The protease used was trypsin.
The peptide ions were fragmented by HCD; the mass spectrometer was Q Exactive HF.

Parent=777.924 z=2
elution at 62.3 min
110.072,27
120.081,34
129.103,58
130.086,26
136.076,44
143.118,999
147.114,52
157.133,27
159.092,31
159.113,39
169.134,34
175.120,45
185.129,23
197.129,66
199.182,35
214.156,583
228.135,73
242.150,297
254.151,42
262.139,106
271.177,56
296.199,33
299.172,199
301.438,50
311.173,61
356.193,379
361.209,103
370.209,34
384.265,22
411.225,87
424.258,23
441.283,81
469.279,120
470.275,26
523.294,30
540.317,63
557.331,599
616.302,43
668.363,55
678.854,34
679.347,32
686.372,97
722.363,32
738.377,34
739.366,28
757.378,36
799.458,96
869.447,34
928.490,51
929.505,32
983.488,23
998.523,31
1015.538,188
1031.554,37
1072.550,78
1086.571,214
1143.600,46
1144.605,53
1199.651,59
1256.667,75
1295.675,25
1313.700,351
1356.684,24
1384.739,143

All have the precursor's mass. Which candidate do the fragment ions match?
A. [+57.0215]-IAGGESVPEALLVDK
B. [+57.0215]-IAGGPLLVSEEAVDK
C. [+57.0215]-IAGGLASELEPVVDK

C: [+57.0215]-IAGGLASELEPVVDK. Matches (b and y ions) = 10 for A, 10 for B and 19 for C.

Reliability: 85%
Matched peaks: 129.10 -> y1-H2O+, 130.09 -> y1-NH3+, 143.12 -> a1+, 147.11 -> y1+, 157.13 -> internal-LA-CO, 169.13 -> internal-PV-CO, 185.13 -> internal-LA, 197.13 -> internal-PV, 214.16 -> a2+, 228.14 -> internal-GGL, 242.15 -> b2+, 262.14 -> y2+, 271.18 -> a3+, 296.20 -> internal-PVV, 299.17 -> b3+, 356.19 -> b4+, 361.21 -> y3+, 411.23 -> internal-PVVD, 441.28 -> a5+, 469.28 -> b5+, 540.32 -> b6+, 557.33 -> y5+, 668.36 -> y6-H2O+, 686.37 -> y6+, 738.38 -> b8-H2O+, 799.46 -> y7+, 928.49 -> y8+, 998.52 -> b10+, 1015.54 -> y9+, 1086.57 -> y10+, 1199.65 -> y11+, 1256.67 -> y12+, 1295.68 -> y13-H2O+, 1313.70 -> y13+, 1384.74 -> y14+